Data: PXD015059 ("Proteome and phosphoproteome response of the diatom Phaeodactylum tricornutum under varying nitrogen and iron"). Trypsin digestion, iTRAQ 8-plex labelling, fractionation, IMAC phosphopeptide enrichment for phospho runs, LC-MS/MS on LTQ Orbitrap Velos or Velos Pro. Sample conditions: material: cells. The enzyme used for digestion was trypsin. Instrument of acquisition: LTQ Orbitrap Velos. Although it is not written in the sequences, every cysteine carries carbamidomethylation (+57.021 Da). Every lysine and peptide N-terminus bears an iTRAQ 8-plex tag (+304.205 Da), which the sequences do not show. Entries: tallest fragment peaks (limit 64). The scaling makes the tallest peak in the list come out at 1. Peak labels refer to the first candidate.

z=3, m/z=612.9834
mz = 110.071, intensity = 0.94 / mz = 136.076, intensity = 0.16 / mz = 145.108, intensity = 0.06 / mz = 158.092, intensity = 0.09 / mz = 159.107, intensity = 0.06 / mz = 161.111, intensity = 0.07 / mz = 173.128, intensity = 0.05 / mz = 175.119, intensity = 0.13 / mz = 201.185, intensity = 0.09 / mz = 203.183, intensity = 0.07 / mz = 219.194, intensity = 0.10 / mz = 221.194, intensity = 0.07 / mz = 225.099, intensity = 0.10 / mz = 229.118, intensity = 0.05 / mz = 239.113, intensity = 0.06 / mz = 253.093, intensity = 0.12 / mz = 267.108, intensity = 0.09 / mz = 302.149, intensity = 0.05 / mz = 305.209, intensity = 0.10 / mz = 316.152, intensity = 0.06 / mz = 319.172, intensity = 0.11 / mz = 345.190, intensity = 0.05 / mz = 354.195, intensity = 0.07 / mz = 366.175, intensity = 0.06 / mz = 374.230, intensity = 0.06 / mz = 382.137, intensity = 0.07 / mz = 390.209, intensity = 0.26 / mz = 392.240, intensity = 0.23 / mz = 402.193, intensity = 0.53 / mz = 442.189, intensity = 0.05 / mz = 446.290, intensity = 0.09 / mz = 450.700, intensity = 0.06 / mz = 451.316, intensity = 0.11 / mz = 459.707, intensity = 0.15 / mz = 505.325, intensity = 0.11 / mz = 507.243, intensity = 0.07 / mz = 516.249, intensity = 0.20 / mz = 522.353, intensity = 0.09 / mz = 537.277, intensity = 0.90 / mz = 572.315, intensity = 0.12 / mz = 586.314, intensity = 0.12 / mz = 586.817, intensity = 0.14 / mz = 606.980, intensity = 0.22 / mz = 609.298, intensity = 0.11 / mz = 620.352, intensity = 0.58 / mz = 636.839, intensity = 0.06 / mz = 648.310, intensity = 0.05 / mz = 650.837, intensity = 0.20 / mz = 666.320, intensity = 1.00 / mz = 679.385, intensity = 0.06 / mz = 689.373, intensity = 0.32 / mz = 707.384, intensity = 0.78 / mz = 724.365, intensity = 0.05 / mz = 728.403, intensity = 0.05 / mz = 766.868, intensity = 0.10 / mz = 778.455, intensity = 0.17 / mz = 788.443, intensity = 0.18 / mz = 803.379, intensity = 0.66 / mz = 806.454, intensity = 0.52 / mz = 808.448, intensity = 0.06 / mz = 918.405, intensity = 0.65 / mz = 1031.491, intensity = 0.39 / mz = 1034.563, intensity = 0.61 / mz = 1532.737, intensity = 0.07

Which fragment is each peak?
175.12,y1
319.17,y3
390.21,y4
537.28,y5
666.32,y6
803.38,y7
402.19,y7(2+)
918.41,y8
459.71,y8(2+)
1031.49,y9
516.25,y9(2+)
609.30,y11(2+)
392.24,b1
505.33,b2
620.35,b3
707.38,b4
806.45,b5
1034.56,b7
586.31,b8(2+)
650.84,b9(2+)
724.37,b10(2+)
158.09,y1-NH3
302.15,y3-NH3
648.31,y6-H2O
450.70,y8-H2O(2+)
507.24,y9-H2O(2+)
689.37,b4-H2O
788.44,b5-H2O
778.46,a5
606.98,precursor-H2O(3+)
225.10,internal DH-CO
229.12,internal LD
239.11,internal HQ[Deamidated]-CO
253.09,internal DH
267.11,internal HQ[Deamidated]
316.15,internal LDS
366.18,internal LDH
382.14,internal DHQ[Deamidated]
110.07,immonium H
586.82,b8(2+) M+1

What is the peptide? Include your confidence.
SLDSVLDHQ[Deamidated]FASGR, very high